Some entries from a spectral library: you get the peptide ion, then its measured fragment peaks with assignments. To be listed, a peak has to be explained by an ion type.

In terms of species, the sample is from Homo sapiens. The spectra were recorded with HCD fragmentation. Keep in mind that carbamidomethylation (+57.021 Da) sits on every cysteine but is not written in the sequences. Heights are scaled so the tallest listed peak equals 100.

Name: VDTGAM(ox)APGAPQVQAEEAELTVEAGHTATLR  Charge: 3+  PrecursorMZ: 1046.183
155.082 <22> "internal PG"
173.093 <15> "internal TA"
175.119 <22> "y1"
215.103 <24> "b2"
219.081 <28> "internal AM(ox)"
226.119 <91> "internal PQ"
230.114 <19> "internal TGA"
276.102 <22> "internal GAM(ox)"
325.187 <60> "internal PQV"
345.141 <31> "internal DTGA"
377.149 <31> "internal TGAM(ox)"
389.250 <16> "y3"
444.211 <17> "b5"
451.231 <45> "internal PGAPQ"
453.247 <36> "internal PQVQ"
460.287 <18> "y4"
524.282 <36> "internal PQVQA"
550.300 <41> "internal PGAPQV"
561.336 <30> "y5"
591.244 <22> "b6"
598.284 <26> "b7-CH4SO"
644.269 <29> "b7-H2O"
653.325 <20> "internal PQVQAE"
662.279 <40> "b7"
698.393 <25> "y6"
755.419 <51> "y7"
826.454 <87> "y8"
887.389 <32> "b10"
955.492 <84> "y9"
1054.563 <55> "y10"
1112.502 <15> "b12"
1125.565 <47> "y21++"
1155.612 <100> "y11"
1229.608 <18> "y24-NH3++"
1238.128 <89> "y24++"
1268.696 <71> "y12"
1397.741 <54> "y13"
1468.778 <40> "y14"
1726.857 <33> "y16"
1780.865 <15> "y17-NH3"
1797.894 <41> "y17"
1925.951 <35> "y18"
Match confidence: 0.99

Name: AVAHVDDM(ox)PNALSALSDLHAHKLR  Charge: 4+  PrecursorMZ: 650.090
110.072 <100> "H immonium"
143.118 <33> "a2"
158.093 <12> "y1-NH3"
171.113 <19> "b2"
175.119 <46> "y1"
254.150 <19> "internal ALS-H2O"
272.161 <13> "internal ALS"
283.141 <21> "internal PNA"
288.202 <15> "y2"
379.209 <21> "b4"
381.228 <14> "y6++"
437.771 <19> "y7++"
478.274 <12> "b5"
538.801 <15> "y9++"
553.358 <25> "y4"
595.343 <13> "y10++"
624.394 <44> "y5"
674.378 <31> "y12++"
708.328 <33> "b7"
761.454 <33> "y6"
855.362 <36> "b8"
874.530 <13> "y7"
1076.598 <21> "y9"
Match confidence: 0.99

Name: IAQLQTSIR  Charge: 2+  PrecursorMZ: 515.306
112.087 <3> "R-NH3 immonium"
157.133 <39> "a2"
173.128 <25> "internal SI-CO"
175.119 <40> "y1"
183.113 <3> "internal SI-H2O"
185.128 <31> "b2"
200.102 <9> "internal AQ"
201.123 <5> "internal SI"
214.155 <8> "internal QL-CO"
242.149 <4> "internal QL"
288.203 <8> "y2"
313.186 <23> "b3"
375.234 <27> "y3"
414.240 <49> "y7-H2O++"
441.245 <5> "internal AQLQ"
476.283 <48> "y4"
586.328 <9> "y5-H2O"
587.317 <17> "y5-NH3"
604.341 <70> "y5"
717.424 <100> "y6"
828.461 <9> "y7-NH3"
845.484 <53> "y7"
916.526 <28> "y8"
Match confidence: 0.99